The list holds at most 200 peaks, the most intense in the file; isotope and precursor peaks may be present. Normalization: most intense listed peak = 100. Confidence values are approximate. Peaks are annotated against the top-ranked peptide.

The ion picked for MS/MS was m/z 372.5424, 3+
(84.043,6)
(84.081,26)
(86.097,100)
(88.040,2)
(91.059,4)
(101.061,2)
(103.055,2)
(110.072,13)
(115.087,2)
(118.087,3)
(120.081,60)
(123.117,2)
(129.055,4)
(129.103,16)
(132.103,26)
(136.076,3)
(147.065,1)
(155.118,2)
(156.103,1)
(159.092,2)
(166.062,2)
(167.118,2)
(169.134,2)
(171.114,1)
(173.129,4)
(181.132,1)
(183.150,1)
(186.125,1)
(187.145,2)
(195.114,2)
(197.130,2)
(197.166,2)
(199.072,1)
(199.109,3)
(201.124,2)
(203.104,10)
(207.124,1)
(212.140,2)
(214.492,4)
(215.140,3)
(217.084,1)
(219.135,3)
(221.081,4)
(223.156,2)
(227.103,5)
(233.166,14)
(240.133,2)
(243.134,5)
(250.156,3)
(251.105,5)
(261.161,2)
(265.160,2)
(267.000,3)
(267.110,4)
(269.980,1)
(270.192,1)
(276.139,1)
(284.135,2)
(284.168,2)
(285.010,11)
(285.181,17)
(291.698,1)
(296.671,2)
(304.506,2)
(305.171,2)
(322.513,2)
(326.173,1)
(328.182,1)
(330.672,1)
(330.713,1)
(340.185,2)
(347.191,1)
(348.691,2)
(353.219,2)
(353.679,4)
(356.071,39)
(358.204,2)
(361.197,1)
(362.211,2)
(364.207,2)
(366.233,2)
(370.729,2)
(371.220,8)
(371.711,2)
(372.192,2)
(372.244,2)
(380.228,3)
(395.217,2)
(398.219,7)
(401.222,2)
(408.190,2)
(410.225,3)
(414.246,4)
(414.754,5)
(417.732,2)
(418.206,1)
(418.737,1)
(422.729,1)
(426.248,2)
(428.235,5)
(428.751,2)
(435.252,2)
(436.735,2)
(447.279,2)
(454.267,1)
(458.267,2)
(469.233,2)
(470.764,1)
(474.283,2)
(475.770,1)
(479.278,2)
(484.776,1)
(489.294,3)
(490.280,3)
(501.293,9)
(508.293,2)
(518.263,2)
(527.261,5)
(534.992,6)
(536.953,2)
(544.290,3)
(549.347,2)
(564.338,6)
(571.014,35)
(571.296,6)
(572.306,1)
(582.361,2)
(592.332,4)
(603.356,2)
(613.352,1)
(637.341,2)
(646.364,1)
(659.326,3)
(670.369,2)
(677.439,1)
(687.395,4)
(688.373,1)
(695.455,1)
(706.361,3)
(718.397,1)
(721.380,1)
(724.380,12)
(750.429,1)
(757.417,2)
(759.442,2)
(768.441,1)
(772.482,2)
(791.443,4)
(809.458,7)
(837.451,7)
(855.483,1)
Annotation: immonium L/I 86.097, immonium F 120.081, y1 132.103, immonium K-NH3 84.081, a2 233.166, immonium H 110.072, y7-H2O 837.451, b3 398.219, immonium E-H2O 84.043, y7 2+ 428.235, b4 527.261, y2 219.135, y2-H2O 201.124, b2 261.161, internal LHEK 508.293, b5-H2O 637.341, b6-H2O 750.429, y6 718.397, b6 768.441, y8-H2O 2+ 475.770, y8 2+ 484.776, b5 2+ 328.182
Leading candidate: FLHEKLESL
Confidence: 95%
Chemical formula: C52H82N12O15; Bonds covered: 8 of 8; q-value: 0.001; Source protein: Ras GTPase-activating protein 1 (RASA1, P20936); Residues: 760-768; Taxon: Homo sapiens; Observed mass: 1114.605 Da; Residues whose order the peaks leave open: none

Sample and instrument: Material from Homo sapiens was analysed. Conditions of this sample: extract: MHC class I immunoprecipitated peptides. No digest: the peptides were measured without adding a protease. Instrument = orbitrap.